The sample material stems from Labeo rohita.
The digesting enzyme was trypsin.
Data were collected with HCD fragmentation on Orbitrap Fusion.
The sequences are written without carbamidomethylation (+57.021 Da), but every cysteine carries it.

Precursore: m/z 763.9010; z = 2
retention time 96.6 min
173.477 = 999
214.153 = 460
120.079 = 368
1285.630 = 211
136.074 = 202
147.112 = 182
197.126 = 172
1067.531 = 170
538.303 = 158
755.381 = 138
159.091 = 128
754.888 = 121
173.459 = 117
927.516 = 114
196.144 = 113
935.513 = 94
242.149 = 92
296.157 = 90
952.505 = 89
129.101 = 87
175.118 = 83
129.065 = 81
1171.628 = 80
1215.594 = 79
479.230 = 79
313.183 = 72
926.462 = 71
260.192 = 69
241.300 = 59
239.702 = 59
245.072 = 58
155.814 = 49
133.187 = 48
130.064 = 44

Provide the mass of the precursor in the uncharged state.
1525.787 Da, i.e. (m/z − 1.00728) × 2.

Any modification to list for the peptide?
No.

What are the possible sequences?
QIAFDDSLVFMLK (confidence 0.99)

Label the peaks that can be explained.
120.079 = F immonium; 129.101 = y1-H2O+; 147.112 = y1+; 214.153 = a2+; 242.149 = b2+; 260.192 = y2+; 296.157 = b3-NH3+; 313.183 = b3+; 538.303 = y4+; 754.888 = precursor-H2O++; 755.381 = precursor-NH3++; 952.505 = y8+; 1067.531 = y9+; 1285.630 = y11+

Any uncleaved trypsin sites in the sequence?
No.

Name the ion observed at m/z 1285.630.
You are looking at y11+ at m/z 1285.630, which corresponds to the last 11 residues (AFDDSLVFMLK), charge 1+.

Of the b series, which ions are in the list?
b2 and b3.

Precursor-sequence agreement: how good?
By calculation the m/z is 763.8998, which means an error of +1.6 ppm.